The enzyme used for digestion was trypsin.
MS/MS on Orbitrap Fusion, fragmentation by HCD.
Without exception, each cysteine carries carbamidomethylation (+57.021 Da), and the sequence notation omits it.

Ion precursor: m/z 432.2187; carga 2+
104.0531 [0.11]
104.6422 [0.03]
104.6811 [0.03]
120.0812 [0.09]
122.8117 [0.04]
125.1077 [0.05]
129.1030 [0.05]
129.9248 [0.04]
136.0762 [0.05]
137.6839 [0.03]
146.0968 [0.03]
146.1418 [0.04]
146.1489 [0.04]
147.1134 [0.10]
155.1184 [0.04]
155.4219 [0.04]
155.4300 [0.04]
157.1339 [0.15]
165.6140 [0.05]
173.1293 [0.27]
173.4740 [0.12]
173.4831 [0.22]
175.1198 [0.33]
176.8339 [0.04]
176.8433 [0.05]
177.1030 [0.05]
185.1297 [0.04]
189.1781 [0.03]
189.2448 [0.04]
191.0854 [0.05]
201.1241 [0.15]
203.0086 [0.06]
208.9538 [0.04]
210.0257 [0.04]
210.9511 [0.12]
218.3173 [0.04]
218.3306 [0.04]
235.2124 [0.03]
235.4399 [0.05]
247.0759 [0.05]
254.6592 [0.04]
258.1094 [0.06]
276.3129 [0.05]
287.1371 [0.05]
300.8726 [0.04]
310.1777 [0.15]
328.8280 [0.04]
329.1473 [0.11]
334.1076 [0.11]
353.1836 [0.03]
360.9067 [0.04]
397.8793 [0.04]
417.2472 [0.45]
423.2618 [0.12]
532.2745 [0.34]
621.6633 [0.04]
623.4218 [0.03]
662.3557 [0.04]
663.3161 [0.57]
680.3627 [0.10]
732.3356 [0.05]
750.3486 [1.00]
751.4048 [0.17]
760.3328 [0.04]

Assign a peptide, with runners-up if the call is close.
LSMDLER - near certain, 98%

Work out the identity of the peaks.
y1 = 175.1198, y3 = 417.2472, y4 = 532.2745, y5 = 663.3161, y6 = 750.3486, b2 = 201.1241, y2-NH3 = 287.1371, y6-H2O = 732.3356, a2 = 173.1293, internal MD = 247.0759, internal SMD = 334.1076, imm M = 104.0531

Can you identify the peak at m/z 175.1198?
m/z 175.1198: y1, the last residue (R), charge 1+.

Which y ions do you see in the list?
y1, y3, y4, y5 and y6.

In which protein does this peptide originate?
Phosphate-specific transport system accessory protein PhoU (phoU, Q72D45), residues 86 to 92.

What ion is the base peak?
The ion at m/z 750.3486 is y6, corresponding to the last 6 residues (SMDLER), charge 1+.